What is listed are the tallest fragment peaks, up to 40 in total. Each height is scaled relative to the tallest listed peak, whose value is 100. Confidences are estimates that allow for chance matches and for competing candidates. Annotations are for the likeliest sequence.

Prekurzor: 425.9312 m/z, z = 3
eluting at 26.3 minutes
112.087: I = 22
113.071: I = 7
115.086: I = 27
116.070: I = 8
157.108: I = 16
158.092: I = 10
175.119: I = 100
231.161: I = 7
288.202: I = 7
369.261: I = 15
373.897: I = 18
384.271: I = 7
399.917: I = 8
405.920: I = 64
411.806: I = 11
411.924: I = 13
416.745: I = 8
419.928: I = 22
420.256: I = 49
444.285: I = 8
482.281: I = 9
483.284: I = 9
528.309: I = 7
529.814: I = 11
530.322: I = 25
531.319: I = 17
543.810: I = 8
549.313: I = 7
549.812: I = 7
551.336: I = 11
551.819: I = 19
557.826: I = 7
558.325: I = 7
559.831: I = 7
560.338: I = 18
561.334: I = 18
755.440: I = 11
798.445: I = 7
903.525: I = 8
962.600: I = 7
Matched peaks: 175.119 (y_1 +R), 231.161 (b_1++ +[TMTpro]-R), 416.745 (b_4++ +LEE), 551.336 (b_6++ +LR), 157.108 (y_1-H2O), 158.092 (y_1-NH3), 798.445 (y_6-NH3), 419.928 (parent-H2O+++), 420.256 (parent-NH3+++), 112.087 (imm R-NH3)
Rank 1: [TMTpro]-RLEELRR [85%]
Modifications: a TMTpro tag on the N-terminus
Monoisotopic mass: 1274.7744 Da
Intensity explained: 39%
Backbone bonds with an ion: 3 of 6
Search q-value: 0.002
Protein's organism: Homo sapiens
Order not shown by the fragments: L2-E4, L5-R6

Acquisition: Organism of origin: Homo sapiens. Digestion protease: trypsin. Acquisition: HCD on Orbitrap Exploris 480.